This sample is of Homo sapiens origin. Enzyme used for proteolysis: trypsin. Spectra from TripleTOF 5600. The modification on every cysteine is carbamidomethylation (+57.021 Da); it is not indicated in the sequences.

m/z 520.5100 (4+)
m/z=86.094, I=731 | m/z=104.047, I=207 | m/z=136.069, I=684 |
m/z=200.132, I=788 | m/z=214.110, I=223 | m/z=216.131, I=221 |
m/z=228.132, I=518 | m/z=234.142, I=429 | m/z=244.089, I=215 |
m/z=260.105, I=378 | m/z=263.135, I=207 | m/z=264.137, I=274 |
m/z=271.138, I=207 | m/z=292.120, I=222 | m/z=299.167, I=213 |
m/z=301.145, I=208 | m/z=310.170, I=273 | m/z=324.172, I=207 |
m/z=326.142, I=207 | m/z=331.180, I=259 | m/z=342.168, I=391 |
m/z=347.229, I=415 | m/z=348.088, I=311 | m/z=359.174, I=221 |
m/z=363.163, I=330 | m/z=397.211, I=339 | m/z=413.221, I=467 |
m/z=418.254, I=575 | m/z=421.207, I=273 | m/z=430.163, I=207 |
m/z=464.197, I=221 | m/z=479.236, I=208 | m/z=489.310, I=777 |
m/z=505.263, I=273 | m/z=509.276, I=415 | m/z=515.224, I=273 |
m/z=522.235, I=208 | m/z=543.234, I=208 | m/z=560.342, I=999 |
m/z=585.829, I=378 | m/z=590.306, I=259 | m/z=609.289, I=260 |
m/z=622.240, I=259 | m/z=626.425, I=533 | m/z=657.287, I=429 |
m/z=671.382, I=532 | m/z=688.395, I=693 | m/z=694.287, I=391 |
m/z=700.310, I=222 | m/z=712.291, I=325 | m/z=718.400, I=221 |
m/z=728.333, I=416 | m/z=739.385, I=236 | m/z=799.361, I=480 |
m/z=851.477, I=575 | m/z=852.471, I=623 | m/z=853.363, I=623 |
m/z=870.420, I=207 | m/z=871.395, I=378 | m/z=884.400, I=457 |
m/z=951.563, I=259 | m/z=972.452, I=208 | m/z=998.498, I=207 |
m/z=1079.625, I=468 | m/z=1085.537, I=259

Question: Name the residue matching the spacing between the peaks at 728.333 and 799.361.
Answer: The distance between the peaks is 71.028, which fits the residue mass of alanine (A), 71.037.

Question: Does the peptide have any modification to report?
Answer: No, nothing to report.

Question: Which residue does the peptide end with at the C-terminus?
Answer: That is lysine (K).

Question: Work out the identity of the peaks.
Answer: {"234.142": "y2", "347.229": "y3", "489.310": "y5", "560.342": "y6", "688.395": "y7", "851.477": "y8", "228.132": "b2", "413.221": "b4", "657.287": "b6", "728.333": "b7", "799.361": "b8", "216.131": "y2-H2O", "671.382": "y7-NH3", "324.172": "b3-H2O", "853.363": "b9-NH3", "260.105": "AMG internal", "359.174": "MGAV internal", "86.094": "immonium L/I"}

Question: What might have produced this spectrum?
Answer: NINADEAAAMGAVYQAAALSK, high

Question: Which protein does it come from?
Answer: Hypoxia up-regulated protein 1 (HYOU1, Q9Y4L1), residues 408 to 428.

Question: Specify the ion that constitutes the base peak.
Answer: You are looking at y6 at m/z 560.342, which corresponds to the last 6 residues (AAALSK), charge 1+.